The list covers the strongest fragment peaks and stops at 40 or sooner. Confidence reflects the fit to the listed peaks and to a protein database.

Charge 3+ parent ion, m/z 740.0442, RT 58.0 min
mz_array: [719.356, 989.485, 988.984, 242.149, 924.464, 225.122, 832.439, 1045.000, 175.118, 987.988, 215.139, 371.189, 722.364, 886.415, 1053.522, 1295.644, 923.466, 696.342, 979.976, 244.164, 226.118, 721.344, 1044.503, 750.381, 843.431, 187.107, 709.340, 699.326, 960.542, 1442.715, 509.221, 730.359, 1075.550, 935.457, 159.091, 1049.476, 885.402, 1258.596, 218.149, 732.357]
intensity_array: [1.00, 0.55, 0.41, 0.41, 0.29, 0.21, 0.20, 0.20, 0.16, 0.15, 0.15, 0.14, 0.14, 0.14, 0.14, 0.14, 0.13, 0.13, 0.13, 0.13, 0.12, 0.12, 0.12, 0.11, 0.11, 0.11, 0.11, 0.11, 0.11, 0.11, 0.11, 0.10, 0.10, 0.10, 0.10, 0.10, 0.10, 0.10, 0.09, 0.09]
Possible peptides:
- IQEYNKFGYDKLPLC[+57.0215]MAK [90%]
Modifications: carbamidomethylation on C15
Theoretical neutral mass: 2217.0962 Da
Error: +6.5 ppm
Intensity explained: 66%
Backbone bonds with an ion: 11 of 17
Precursor neutral mass: 2217.111 Da
Order taken from the database: I1-Q2, Y4-K6, G8-Y9, P13-L14, A17-K18
Fragment annotation:
y2	218.15
b2-NH3	225.12
b2	242.15
b3	371.19
y4	509.22
y6	719.36
b12(2+)	750.38
y7	832.44
b7	923.47
y15(2+)	924.46
b15(2+)	935.46
y8	960.54
y16-H2O(2+)	979.98
y16(2+)	988.98
y16(2+) 13C	989.49
y17-NH3(2+)	1044.50
y17-NH3(2+) 13C	1045.00
y9	1075.55
y11	1295.64
y12	1442.72

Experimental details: The sample comes from Nasonia vitripennis. The digest was prepared with trypsin. Run on Q Exactive HF.